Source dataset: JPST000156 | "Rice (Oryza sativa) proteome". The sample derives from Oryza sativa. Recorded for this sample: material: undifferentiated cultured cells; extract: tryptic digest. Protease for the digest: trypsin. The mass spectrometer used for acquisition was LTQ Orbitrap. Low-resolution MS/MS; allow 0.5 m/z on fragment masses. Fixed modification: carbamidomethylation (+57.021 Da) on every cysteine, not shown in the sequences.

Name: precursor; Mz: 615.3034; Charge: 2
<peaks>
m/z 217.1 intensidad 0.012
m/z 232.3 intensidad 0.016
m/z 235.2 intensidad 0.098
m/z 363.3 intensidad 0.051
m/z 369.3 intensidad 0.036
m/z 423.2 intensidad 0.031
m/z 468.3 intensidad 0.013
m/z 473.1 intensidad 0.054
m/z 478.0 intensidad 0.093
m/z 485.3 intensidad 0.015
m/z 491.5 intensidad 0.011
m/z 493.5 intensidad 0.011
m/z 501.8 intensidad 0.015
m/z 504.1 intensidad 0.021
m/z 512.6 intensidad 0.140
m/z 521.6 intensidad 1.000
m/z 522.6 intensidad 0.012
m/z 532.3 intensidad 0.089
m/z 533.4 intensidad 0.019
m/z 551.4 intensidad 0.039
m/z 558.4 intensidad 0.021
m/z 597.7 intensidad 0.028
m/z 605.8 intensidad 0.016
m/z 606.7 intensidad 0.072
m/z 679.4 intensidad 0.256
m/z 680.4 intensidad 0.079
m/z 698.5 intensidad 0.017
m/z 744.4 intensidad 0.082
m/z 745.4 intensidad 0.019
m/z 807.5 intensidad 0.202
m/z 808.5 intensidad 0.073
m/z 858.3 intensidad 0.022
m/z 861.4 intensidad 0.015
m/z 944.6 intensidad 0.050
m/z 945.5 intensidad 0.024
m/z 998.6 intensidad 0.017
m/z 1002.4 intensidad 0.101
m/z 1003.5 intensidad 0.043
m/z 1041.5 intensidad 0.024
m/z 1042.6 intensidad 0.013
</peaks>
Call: GMPHKFYHGR
Reliability: confident, 99%
PTMs: none; Monoisotopic mass: 1228.5924 Da; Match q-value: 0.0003; Residues the ladder does not order: G1-M2, G9-R10
Peak labels:
521.6: y8²⁺
679.4: y5
807.5: y6
532.3: y4
808.5: y6+i
473.1: y7²⁺
944.6: y7
551.4: b5
369.3: y3
423.2: b4
945.5: y7+i
1041.5: y8
998.6: b8
861.4: b7
1042.6: y8+i